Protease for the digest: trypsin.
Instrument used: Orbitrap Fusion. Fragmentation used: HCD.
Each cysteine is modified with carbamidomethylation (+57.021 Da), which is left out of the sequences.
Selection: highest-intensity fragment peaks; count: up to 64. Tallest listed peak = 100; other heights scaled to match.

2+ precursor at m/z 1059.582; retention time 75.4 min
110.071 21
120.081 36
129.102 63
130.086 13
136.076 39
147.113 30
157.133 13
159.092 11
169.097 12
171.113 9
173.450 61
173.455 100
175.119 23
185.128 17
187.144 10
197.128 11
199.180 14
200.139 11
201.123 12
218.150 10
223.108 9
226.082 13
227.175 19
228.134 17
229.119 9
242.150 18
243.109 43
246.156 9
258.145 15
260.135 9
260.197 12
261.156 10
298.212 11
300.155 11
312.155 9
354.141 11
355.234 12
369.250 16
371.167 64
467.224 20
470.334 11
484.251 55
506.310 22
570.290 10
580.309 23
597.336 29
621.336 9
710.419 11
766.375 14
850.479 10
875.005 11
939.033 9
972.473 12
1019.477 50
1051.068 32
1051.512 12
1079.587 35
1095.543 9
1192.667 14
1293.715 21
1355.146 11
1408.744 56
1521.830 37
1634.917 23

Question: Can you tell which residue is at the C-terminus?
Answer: That is arginine (R).

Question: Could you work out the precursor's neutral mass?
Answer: Take the m/z, subtract 1.00728, multiply what remains by 2, and you get 2117.149 Da.

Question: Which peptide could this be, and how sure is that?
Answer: NQQLLIDTITQTKDFLAR, probability 99%

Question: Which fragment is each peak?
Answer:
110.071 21 ?
120.081 36 imm. F
129.102 63 ?
130.086 13 ?
136.076 39 ?
147.113 30 ?
157.133 13 int(LA-28)
159.092 11 ?
169.097 12 ?
171.113 9 ?
173.450 61 ?
173.455 100 ?
175.119 23 y1
185.128 17 int(LA)
187.144 10 ?
197.128 11 ?
199.180 14 int(LL-28)
200.139 11 ?
201.123 12 int(ID-28)
218.150 10 ?
223.108 9 ?
226.082 13 b2-17
227.175 19 int(LL)
228.134 17 ?
229.119 9 int(ID)
242.150 18 int(QL)
243.109 43 b2
246.156 9 y2
258.145 15 ?
260.135 9 ?
260.197 12 ?
261.156 10 ?
298.212 11 ?
300.155 11 ?
312.155 9 ?
354.141 11 b3-17
355.234 12 int(QLL)
369.250 16 ?
371.167 64 b3
467.224 20 b4-17
470.334 11 ?
484.251 55 b4
506.310 22 y4
570.290 10 ?
580.309 23 b5-17
597.336 29 b5
621.336 9 y5
710.419 11 b6
766.375 14 ?
850.479 10 y7
875.005 11 ?
939.033 9 ?
972.473 12 ?
1019.477 50 ?
1051.068 32 precursor-17^2
1051.512 12 ?
1079.587 35 y9
1095.543 9 ?
1192.667 14 y10
1293.715 21 y11
1355.146 11 ?
1408.744 56 y12
1521.830 37 y13
1634.917 23 y14